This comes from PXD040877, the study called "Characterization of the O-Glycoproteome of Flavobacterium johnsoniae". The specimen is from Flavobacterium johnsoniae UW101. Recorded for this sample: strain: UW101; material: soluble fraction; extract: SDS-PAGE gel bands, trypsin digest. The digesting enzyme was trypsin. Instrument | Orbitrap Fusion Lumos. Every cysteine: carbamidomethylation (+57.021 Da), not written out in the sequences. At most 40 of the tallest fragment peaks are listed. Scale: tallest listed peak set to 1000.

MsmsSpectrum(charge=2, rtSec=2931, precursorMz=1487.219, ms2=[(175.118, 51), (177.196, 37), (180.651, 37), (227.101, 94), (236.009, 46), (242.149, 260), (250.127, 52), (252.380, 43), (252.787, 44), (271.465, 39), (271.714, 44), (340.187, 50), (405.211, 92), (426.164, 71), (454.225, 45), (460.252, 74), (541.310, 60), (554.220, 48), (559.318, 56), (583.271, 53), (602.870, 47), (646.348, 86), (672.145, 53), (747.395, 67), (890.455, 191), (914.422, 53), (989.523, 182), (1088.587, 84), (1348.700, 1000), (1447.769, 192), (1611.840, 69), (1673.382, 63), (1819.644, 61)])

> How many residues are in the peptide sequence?
25 residues in total.

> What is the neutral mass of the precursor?
2972.423 Da, i.e. (m/z − 1.00728) × 2.

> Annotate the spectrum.
  175.118 y1
  460.252 y4
  559.318 y5
  646.348 y6
  747.395 y7
  890.455 y8
  989.523 y9
  1088.587 y10
  1348.700 y12
  1447.769 y13
  242.149 b2
  405.211 b3
  541.310 y5-H2O
  227.101 PE internal
  340.187 PEL internal
  426.164 YFD internal
  454.225 PELN internal
  554.220 QYFD internal
  583.271 PELNE internal

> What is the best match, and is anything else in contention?
#1 LQYFDPELNENYVPYVVE[+14.0157]TSVGLDR | highly likely, 90%